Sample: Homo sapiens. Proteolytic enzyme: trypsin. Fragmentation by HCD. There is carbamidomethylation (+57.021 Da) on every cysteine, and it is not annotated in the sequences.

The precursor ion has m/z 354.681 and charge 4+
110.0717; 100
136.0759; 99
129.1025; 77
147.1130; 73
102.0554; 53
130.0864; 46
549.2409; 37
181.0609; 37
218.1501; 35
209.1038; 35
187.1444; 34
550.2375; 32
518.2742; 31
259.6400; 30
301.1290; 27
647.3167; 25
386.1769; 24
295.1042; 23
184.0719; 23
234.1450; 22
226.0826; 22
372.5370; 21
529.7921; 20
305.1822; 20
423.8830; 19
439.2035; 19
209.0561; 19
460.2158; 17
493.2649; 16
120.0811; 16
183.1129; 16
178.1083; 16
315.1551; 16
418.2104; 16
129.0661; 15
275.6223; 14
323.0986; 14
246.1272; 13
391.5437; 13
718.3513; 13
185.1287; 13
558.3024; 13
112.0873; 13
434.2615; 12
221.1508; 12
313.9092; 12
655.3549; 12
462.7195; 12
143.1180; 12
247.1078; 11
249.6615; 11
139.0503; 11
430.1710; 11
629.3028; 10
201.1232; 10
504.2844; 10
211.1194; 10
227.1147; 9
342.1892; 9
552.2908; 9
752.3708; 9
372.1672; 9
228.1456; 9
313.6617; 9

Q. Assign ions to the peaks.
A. 147.1130 -> y1, 218.1501 -> y2, 178.1083 -> y3 2+, 518.2742 -> y4, 259.6400 -> y4 2+, 647.3167 -> y5, 718.3513 -> y6, 529.7921 -> y9 2+, 558.3024 -> y10 2+, 372.5370 -> y10 3+, 391.5437 -> y11 3+, 129.1025 -> y1-H2O, 130.0864 -> y1-NH3, 201.1232 -> y2-NH3, 629.3028 -> y5-H2O, 315.1551 -> y5-H2O 2+, 226.0826 -> b2-H2O, 752.3708 -> b8-NH3, 102.0554 -> a1, 129.0661 -> internal-GA, 185.1287 -> internal-LA, 209.1038 -> internal-HA, 228.1456 -> internal-AR, 301.1290 -> internal-YH, 342.1892 -> internal-GGAR, 372.1672 -> internal-YHA, 430.1710 -> internal-EYH, 110.0717 -> immonium H, 112.0873 -> immonium R-NH3, 136.0759 -> immonium Y

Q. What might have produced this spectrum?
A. ENGGARLAEYHAK, probability 99%